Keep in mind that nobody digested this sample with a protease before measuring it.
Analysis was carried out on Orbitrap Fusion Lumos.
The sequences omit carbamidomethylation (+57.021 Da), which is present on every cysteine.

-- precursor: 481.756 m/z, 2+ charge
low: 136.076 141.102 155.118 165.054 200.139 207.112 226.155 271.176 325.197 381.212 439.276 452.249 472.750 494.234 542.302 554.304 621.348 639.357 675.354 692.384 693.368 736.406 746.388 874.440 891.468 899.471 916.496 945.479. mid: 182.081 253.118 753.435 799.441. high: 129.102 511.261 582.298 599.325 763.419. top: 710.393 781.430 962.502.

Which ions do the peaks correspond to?
y1 at 182.081; y2 at 253.118; y3 at 381.212; y4 at 452.249; y8 at 891.468; b3 at 325.197; b5 at 511.261; b6 at 582.298; b7 at 710.393; b8 at 781.430; y8-NH3 at 874.440; b5-NH3 at 494.234; b7-H2O at 692.384; b7-NH3 at 693.368; b8-H2O at 763.419; a2 at 141.102; a6 at 554.304; a8 at 753.435; parent-H2O 2+ at 472.750; parent at 962.502; AK internal at 200.139; AKA internal at 271.176; PRADAK internal at 639.357; Imm-Y at 136.076

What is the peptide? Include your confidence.
APRADAKAY (99%)

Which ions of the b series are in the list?
b3, b5, b6, b7 and b8.

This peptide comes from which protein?
Plectin (PLEC, Q15149, Homo sapiens), residues 3310 to 3318.

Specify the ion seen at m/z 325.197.
m/z 325.197 is identified as b3, representing the first 3 residues (APR), charge 1+.

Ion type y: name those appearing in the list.
y1, y2, y3, y4 and y8.